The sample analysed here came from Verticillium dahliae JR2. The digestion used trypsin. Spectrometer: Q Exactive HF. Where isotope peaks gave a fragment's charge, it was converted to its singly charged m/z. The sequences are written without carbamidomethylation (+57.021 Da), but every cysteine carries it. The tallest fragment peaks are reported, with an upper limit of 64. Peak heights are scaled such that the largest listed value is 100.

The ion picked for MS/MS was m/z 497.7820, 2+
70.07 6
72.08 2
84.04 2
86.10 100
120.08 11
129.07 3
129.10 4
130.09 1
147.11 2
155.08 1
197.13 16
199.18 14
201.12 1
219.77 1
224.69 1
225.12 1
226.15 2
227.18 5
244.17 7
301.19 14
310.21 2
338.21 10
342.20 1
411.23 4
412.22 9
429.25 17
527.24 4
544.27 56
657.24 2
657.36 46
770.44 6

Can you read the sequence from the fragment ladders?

The precursor sits at m/z 497.7820 with charge 2+, so the neutral mass is 993.549 Da.

y series, read from the C-terminus, beginning at water plus a proton (19.018):
y1 147.11: +128.09 = K
y2 244.17: +97.06 = P
y3 301.19: +57.02 = G
y4 429.25: +128.06 = Q
y5 544.27: +115.02 = D
y6 657.36: +113.09 = L/I
y7 770.44: +113.08 = L/I
Subtract the last y ion from the whole peptide (MH+): 224.12 = residues left unassigned

b series, reading in from the N-terminus, initial value a proton (1.007):
b? 225.12: +224.11 = residues left unassigned
b? 338.21: +113.09 = L/I

Reading, N- to C-terminus: (224.11 Da)LLDQGPK (unresolved stretches are given as masses). L stands for leucine or isoleucine, which have the same mass.

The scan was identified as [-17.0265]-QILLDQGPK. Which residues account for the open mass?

The gap of 224.11 is [-17.0265]-QI, calculated 224.116.
The peptide's calculated mass is 993.549 Da.

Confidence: confident, 99%
Annotation:
- y1, 147.11
- y2, 244.17
- y3, 301.19
- y4, 429.25
- y5, 544.27
- y6, 657.36
- y7, 770.44
- b2, 225.12
- b3, 338.21
- y1-H2O, 129.10
- y1-NH3, 130.09
- y2-H2O, 226.15
- y4-H2O, 411.23
- y4-NH3, 412.22
- y5-NH3, 527.24
- a1, 84.04
- a2, 197.13
- a3, 310.21
- internal GP, 155.08
- internal IL-CO, 199.18
- internal IL, 227.18
- internal LLD, 342.20
- imm P, 70.07
- imm L/I, 86.10